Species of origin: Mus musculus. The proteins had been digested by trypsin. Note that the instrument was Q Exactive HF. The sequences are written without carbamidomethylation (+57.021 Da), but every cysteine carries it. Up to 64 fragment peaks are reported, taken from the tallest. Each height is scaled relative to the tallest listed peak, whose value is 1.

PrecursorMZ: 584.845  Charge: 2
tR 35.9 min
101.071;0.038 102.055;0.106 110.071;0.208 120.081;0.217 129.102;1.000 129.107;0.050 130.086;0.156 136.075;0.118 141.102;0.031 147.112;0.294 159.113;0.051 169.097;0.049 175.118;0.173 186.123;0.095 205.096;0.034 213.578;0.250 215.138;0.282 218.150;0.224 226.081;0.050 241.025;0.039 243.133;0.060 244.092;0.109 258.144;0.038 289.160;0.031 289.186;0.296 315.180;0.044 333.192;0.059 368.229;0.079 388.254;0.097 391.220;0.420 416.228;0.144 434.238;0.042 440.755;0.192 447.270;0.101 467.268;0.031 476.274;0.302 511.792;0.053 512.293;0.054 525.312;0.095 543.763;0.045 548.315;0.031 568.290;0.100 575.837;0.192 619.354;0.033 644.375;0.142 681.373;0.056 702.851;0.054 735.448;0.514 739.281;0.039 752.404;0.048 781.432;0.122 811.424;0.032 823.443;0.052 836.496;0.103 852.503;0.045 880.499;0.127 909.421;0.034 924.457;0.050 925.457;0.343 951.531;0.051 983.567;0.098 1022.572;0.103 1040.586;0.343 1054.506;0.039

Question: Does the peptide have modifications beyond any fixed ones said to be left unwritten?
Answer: No, none to report.

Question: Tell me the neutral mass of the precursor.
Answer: 1167.675 Da, found by subtracting 1.00728 from the m/z and multiplying the difference by 2.

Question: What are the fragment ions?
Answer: 147.112 = y1 +K; 218.150 = y2 +A; 289.186 = y3 +A; 388.254 = y4 +V; 525.312 = y5 +H; 735.448 = y7 +PL; 368.229 = y7++; 836.496 = y8 +T; 983.567 = y9 +F; 1040.586 = y10 +G; 186.123 = b2 +KG; 333.192 = b3 +F; 434.238 = b4 +T; 644.375 = b6 +PL; 781.432 = b7 +H; 391.220 = b7++; 880.499 = b8 +V; 440.755 = b8++; 951.531 = b9 +A; 476.274 = b9++; 1022.572 = b10 +A; 511.792 = b10++; 129.102 = y1-H2O; 130.086 = y1-NH3; 169.097 = b2-NH3; 315.180 = b3-H2O; 416.228 = b4-H2O; 467.268 = b9-H2O++; 852.503 = a8; 575.837 = parent-H2O++; 205.096 = int GF; 447.270 = int PLHV; 110.071 = imm H; 120.081 = imm F; 512.293 = b10++ iso1

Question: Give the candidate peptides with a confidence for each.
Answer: {"KGFTPLHVAAK": "99%"}

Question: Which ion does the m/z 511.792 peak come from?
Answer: The signal at m/z 511.792 is annotated b10++: the first 10 residues (KGFTPLHVAA), charge 2+.

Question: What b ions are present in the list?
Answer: b2, b3, b4, b6, b7, b8, b9 and b10.